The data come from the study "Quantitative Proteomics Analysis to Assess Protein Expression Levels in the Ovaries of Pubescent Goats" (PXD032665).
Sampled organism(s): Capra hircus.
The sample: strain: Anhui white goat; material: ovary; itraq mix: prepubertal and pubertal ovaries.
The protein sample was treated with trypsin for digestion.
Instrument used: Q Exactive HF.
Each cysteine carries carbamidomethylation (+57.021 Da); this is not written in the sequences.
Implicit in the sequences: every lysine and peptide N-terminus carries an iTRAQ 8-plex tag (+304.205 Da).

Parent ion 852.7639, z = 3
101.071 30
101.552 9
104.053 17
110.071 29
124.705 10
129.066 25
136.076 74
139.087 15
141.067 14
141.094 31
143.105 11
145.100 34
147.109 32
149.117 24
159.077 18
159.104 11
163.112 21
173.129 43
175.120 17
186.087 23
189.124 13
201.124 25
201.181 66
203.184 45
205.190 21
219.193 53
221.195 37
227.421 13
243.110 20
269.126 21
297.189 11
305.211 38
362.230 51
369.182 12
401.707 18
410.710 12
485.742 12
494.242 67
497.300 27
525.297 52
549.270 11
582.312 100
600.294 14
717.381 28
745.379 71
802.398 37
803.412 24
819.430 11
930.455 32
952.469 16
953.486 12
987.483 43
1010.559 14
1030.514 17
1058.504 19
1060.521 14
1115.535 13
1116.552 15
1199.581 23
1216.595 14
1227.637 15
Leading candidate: GYGYGQGAGTLSMDKGESLG (prob. 99%)
Elemental formula: C96[13C]14H174N28[15N]2O37S | Calculated mass: 2555.2787 Da | Precursor error: -3.5 ppm | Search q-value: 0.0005 | Neutral mass: 2555.270 Da | Specificity: one end was not made by the enzyme | Stretches of unproven order: S12-S18, L19-G20
Explained peaks:
- Imm-Q, 101.071
- Imm-M, 104.053
- Imm-Y, 136.076
- int GAG, 186.087
- y2, 189.124
- cleaved tag, 305.211
- b1, 362.230
- a2, 497.300
- b2, 525.297
- b3, 582.312
- a4, 717.381
- b4, 745.379
- b5, 802.398
- b6, 930.455
- b7, 987.483
- a8, 1030.514
- b8, 1058.504
- b9, 1115.535
- b10-NH3, 1199.581
- b10, 1216.595
- y9, 1227.637